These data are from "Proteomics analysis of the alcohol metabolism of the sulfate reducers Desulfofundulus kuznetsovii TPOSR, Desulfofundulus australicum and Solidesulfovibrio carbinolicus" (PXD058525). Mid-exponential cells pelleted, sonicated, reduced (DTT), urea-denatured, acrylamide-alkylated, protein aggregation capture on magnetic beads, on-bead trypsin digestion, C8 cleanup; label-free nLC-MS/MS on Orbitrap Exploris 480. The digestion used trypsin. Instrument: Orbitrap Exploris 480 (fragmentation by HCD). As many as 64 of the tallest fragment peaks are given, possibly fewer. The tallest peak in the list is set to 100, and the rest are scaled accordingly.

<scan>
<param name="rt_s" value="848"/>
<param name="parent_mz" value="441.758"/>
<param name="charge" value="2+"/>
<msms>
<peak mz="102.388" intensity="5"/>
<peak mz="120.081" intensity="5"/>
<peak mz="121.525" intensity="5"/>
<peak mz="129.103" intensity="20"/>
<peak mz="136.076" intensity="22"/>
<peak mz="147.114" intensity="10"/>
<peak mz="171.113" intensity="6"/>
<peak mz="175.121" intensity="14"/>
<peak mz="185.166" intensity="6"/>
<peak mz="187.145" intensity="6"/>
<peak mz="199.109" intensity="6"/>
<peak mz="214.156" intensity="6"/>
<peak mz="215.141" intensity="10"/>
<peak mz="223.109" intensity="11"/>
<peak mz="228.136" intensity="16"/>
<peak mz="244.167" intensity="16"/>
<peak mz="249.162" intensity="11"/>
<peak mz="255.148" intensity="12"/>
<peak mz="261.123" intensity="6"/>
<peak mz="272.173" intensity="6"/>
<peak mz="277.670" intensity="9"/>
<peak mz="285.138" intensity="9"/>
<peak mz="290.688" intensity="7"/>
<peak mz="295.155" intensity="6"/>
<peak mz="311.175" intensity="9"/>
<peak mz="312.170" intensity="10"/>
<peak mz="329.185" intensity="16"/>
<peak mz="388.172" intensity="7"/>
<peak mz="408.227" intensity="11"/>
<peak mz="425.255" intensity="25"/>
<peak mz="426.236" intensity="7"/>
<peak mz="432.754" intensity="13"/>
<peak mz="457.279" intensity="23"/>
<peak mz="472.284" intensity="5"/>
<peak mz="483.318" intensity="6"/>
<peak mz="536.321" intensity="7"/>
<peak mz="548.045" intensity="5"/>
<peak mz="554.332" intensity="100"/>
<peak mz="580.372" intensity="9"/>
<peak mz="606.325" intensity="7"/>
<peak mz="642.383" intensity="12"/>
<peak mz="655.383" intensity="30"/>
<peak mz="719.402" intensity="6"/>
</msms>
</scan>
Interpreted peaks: 147.114 [y1], 457.279 [y4], 554.332 [y5], 277.670 [y5^2+], 655.383 [y6], 228.136 [b3], 329.185 [b4], 426.236 [b5], 129.103 [y1-H2O], 311.175 [b4-H2O], 408.227 [b5-H2O], 432.754 [prec-H2O^2+], 171.113 [internal-GL], 187.145 [internal-LT-CO], 199.109 [internal-TP], 215.141 [internal-LT]
ID: GGLTPPNVK (prob. 98%)
Explained intensity: 55%
Backbone bonds with an ion: 4 of 8
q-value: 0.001